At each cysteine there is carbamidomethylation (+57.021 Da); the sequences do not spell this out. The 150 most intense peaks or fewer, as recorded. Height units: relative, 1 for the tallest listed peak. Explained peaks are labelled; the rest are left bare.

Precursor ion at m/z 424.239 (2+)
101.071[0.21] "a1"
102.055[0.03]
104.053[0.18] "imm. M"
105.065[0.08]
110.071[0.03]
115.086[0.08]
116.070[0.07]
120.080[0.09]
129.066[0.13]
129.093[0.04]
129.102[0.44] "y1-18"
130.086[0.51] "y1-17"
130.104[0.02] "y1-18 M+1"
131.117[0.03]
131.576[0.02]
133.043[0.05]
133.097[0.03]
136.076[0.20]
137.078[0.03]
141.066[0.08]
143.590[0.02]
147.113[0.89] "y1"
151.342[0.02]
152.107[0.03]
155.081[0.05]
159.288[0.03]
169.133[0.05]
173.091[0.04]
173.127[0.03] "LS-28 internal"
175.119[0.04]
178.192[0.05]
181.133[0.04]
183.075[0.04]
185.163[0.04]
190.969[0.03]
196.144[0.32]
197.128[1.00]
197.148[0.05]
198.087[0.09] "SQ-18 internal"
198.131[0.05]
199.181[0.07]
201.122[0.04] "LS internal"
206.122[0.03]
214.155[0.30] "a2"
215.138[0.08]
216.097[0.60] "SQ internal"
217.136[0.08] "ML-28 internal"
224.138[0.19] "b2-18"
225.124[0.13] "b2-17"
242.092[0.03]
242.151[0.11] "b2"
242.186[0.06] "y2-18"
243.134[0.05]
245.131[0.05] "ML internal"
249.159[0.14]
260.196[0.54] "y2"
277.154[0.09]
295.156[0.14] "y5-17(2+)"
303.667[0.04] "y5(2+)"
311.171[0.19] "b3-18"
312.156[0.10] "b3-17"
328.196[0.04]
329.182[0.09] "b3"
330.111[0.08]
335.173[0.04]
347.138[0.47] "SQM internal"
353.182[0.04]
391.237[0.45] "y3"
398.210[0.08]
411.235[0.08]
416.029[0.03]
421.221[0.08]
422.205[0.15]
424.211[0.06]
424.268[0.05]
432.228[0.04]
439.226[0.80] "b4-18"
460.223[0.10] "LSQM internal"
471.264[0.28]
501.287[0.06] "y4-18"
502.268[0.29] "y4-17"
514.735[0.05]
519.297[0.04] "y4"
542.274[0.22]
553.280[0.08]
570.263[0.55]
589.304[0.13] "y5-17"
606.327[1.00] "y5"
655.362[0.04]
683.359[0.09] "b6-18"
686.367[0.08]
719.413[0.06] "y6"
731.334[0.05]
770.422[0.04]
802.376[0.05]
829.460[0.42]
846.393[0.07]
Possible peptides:
1) QLSQMLK	firm, 99%
PTMs: none
Chemical formula: C36H66N10O11S
Explained intensity: 58%
Cleavages seen: 6 of 6
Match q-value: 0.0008
Observed mass: 846.463 Da
Residues whose order the peaks leave open: none

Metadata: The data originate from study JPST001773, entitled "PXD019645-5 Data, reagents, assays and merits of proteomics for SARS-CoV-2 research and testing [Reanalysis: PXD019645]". Proteolysis was carried out with trypsin. Acquisition was done on Orbitrap Fusion Lumos.